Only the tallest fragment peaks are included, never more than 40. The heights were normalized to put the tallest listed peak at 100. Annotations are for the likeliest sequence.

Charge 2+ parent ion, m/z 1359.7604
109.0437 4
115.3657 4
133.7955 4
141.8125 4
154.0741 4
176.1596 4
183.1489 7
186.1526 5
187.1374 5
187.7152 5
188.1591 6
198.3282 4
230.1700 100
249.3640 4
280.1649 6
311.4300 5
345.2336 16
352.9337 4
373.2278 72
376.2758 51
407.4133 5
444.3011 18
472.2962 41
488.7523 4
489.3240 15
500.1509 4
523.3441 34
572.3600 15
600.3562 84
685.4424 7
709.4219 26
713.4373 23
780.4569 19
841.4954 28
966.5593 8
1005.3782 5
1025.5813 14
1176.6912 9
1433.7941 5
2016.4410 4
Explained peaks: y1 +K[+229.1629] (376.2758), y2 +F (523.3441), y3 +W (709.4219), y4 +A (780.4569), y6 +SV (966.5593), y8 +PI (1176.6912), y11 +GAE (1433.7941), b1 +[+229.1629]-E[+14.0157] (373.2278), b2 +V (472.2962), b3 +Q (600.3562), b4 +L (713.4373), b5 +Q (841.4954), b7-H2O (1025.5813), a1 (345.2336), a2 (444.3011), a3 (572.3600), a4 (685.4424), whole tag (230.1700)
Likeliest peptide: [+229.1629]-E[+14.0157]VQLQTTIEGAEPISVAWFK[+229.1629]
Estimated probability: 90%
Modifications: a TMT 6/10/11-plex tag on the N-terminus, methylation on E1 and a TMT 6/10/11-plex tag on K20 | Chemical formula: C120[13C]8H202N26[15N]2O36 | Precursor mass error: +0.6 ppm | Bonds covered: 12 of 19 | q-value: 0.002 | From protein: Titin (Ttn, A2ASS6) | Position in protein: 8396-8415 | Species: Mus musculus | Observed mass: 2717.506 Da | Order taken from the database: T6-E9, G10-E12, P13-I14, S15-V16

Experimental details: The material is from Mus musculus. Recorded for this sample: strain: C57BL/6 background; material: tibialis anterior muscle; health: mixed: healthy and Duchenne muscular dystrophy models; multiplexed genotypes: wild type, mdx, mdx52 (3 mice each); fraction: IEF fraction 57. Digestion: trypsin. Mass spectrometer Q Exactive, fragmentation HCD.